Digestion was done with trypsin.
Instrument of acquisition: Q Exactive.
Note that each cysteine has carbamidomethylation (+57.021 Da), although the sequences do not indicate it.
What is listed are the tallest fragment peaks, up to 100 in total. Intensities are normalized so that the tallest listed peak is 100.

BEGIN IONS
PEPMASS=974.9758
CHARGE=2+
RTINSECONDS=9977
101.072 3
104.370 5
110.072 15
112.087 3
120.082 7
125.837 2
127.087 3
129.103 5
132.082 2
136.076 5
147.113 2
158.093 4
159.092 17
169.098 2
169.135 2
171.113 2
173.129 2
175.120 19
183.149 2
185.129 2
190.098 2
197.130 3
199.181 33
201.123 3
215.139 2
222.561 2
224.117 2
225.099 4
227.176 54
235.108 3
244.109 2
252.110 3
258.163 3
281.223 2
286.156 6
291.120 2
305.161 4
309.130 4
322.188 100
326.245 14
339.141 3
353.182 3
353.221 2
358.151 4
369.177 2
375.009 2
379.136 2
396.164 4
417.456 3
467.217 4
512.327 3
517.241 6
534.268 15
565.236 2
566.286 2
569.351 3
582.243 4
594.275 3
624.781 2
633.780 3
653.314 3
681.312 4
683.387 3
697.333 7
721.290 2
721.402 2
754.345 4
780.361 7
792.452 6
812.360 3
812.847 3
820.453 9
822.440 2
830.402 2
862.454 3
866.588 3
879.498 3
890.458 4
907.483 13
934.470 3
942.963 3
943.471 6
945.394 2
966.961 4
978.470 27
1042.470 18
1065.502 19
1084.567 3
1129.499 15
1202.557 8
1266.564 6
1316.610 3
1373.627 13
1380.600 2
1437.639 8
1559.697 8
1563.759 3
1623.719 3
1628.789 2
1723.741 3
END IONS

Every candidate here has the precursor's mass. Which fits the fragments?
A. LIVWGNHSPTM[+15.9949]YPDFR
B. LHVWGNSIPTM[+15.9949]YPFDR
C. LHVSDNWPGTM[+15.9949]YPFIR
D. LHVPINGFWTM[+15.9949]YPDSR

A, LIVWGNHSPTM[+15.9949]YPDFR.

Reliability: high, 99%
Interpreted peaks: 110.072 is immonium H, 112.087 is immonium R-NH3, 120.082 is immonium F, 136.076 is immonium Y, 158.093 is y1-NH3, 159.092 is immonium W, 175.120 is y1, 199.181 is a2, 224.117 is internal NH-CO, 225.099 is internal HS, 227.176 is b2, 244.109 is internal WG, 252.110 is internal NH, 258.163 is internal VW-CO, 286.156 is internal VW, 305.161 is y2-NH3, 309.130 is internal GNH, 322.188 is y2, 326.245 is b3, 339.141 is internal NHS, 358.151 is internal WGN, 396.164 is internal GNHS, 512.327 is b4, 517.241 is y4-NH3, 534.268 is y4, 569.351 is b5, 624.781 is y10-H2O²⁺, 633.780 is y10²⁺, 683.387 is b6, 697.333 is y5, 721.290 is internal PTM[+15.9949]YPD, 780.361 is y13-CH4SO²⁺, 792.452 is a7, 812.360 is y13²⁺, 820.453 is b7, 890.458 is b8-NH3, 907.483 is b8, 978.470 is y8-CH4SO, 1042.470 is y8, 1065.502 is y9-CH4SO, 1129.499 is y9, 1202.557 is y10-CH4SO, 1266.564 is y10, 1316.610 is y11-CH4SO, 1373.627 is y12-CH4SO, 1380.600 is y11, 1437.639 is y12, 1563.759 is b14-CH4SO, 1623.719 is y13